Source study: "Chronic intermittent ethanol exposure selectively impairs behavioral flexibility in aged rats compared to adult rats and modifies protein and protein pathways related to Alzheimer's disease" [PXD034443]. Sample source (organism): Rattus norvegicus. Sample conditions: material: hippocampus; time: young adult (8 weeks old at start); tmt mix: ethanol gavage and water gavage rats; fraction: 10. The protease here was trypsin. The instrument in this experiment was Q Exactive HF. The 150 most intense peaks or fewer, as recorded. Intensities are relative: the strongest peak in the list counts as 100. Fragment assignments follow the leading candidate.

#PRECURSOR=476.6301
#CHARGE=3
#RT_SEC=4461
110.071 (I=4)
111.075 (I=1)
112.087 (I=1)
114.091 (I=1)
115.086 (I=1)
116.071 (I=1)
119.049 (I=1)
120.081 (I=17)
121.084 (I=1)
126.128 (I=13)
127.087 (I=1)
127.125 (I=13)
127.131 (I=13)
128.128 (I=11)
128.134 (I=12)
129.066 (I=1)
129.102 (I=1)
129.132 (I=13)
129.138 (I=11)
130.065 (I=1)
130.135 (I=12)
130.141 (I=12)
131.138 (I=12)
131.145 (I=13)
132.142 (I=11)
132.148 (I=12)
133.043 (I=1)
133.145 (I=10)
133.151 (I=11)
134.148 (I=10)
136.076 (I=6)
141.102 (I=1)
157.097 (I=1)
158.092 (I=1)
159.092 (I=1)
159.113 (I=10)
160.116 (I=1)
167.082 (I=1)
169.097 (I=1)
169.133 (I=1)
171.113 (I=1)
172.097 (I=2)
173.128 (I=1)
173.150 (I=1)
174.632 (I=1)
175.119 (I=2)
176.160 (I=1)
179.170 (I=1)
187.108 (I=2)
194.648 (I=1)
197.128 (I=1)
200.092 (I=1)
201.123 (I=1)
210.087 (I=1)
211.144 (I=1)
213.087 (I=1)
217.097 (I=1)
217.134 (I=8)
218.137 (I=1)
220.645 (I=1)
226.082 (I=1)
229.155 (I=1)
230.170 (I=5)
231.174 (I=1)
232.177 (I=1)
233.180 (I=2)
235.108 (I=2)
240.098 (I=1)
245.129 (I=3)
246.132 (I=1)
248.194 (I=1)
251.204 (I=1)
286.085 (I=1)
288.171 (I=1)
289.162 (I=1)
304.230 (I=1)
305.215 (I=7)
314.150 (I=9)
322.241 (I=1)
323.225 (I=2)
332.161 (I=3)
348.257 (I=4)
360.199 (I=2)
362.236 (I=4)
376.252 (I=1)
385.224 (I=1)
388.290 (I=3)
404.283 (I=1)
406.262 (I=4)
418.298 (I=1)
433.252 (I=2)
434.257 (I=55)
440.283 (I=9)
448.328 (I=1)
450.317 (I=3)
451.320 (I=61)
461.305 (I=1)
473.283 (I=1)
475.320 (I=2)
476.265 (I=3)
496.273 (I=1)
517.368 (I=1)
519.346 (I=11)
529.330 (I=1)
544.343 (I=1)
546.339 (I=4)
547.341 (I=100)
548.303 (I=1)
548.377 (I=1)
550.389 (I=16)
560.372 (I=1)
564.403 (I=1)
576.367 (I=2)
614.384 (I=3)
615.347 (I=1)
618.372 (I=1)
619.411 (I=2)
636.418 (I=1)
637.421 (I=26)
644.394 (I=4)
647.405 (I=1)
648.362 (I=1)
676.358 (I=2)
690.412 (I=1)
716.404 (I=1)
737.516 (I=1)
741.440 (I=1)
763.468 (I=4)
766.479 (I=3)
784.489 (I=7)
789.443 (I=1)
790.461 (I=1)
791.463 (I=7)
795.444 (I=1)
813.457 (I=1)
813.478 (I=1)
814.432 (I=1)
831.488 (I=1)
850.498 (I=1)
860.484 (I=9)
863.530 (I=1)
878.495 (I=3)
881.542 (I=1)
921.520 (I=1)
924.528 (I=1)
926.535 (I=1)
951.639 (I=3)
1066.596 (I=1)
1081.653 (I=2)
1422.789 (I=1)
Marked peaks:
* 451.320 = y1 +K(+304.21)
* 550.389 = y2 +V
* 637.421 = y3 +S
* 784.489 = y4 +F
* 881.542 = y5 +P
* 434.257 = b1 +(+304.21)-E
* 547.341 = b2 +I
* 644.394 = b3 +P
* 791.463 = b4 +F
* 878.495 = b5 +S
* 619.411 = y3-H2O
* 766.479 = y4-H2O
* 863.530 = y5-H2O
* 529.330 = b2-H2O
* 860.484 = b5-H2O
* 406.262 = a1
* 519.346 = a2
* 763.468 = a4
* 850.498 = a5
* 159.113 = SV-CO internal
* 169.097 = SV-H2O internal
* 187.108 = SV internal
* 211.144 = IP internal
* 217.097 = FS-H2O internal
* 217.134 = PF-CO internal
* 235.108 = FS internal
* 245.129 = PF internal
* 314.150 = PFS-H2O internal
* 332.161 = PFS internal
* 120.081 = immonium F
* 305.215 = intact tag
* 126.128 = reporter
* 127.125 = reporter
* 127.131 = reporter
* 128.128 = reporter
* 128.134 = reporter
* 129.132 = reporter
* 129.138 = reporter
* 130.135 = reporter
* 130.141 = reporter
* 131.138 = reporter
* 131.145 = reporter
* 132.142 = reporter
* 132.148 = reporter
* 133.145 = reporter
* 133.151 = reporter
* 134.148 = reporter
* 121.084 = immonium F iso1
* 160.116 = SV-CO internal iso1
* 218.137 = PF-CO internal iso1
* 246.132 = PF internal iso1
Sequence: (+304.21)-EIPFSVK(+304.21) (very likely); or (+304.21)-ELPFSVK(+304.21) (long shot)
The sequence fits with Ile and with Leu.
Modifications: a TMTpro tag on the N-terminus and a TMTpro tag on K7
Calculated mass: 1426.8681 Da
Error: +0.3 ppm
Explained intensity: 84%
Precursor neutral mass: 1426.868 Da